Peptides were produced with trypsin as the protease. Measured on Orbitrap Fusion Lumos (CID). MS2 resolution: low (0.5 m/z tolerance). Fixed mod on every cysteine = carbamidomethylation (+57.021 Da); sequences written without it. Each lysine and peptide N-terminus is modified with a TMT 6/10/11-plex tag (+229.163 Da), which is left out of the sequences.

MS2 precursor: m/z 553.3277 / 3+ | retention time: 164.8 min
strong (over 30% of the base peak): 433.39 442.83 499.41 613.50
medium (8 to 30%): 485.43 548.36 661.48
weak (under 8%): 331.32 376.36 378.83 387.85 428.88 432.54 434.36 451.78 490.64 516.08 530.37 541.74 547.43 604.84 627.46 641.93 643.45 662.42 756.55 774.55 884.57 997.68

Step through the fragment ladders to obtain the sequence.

The uncharged mass of the precursor at m/z 553.3277 (3+) is 1656.961 Da.

Start at 19.018 (water plus a proton) and follow the y series from the C-terminus:
y1 376.36: +357.34 = K(+229.16)
y2 433.39: +57.03 = G
y3 548.36: +114.97 = D
y4 661.48: +113.12 = L/I
y5 774.55: +113.07 = L/I
The last y ion falls 883.42 short of MH+, which corresponds to unidentified residues

For the b series, read from the N-terminus and start from a proton (1.007):
b ion 627.46: +626.45 = unidentified residues
b ion 756.55: +129.09 = E
b ion 884.57: +128.02 = Q
b ion 997.68: +113.11 = L/I

Sequence with mass gaps: [626.45]EQLLDGK. L stands for leucine or isoleucine, which have the same mass.

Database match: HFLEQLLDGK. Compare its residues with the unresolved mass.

626.45: [TMT6plex]-HFL, 626.374 by calculation
Total: 1656.960 Da calculated, 1656.961 Da from the precursor.

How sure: 99%
Fragment ions: 376.36 y1 | 433.39 y2 | 434.36 y2 M+1 | 442.83 b5^2 | 499.41 b6^2 | 530.37 y3-18 | 548.36 y3 | 613.50 b8^2 | 627.46 b3 | 641.93 b9^2 | 643.45 y4-18 | 661.48 y4 | 662.42 y4 M+1 | 756.55 b4 | 774.55 y5 | 884.57 b5 | 997.68 b6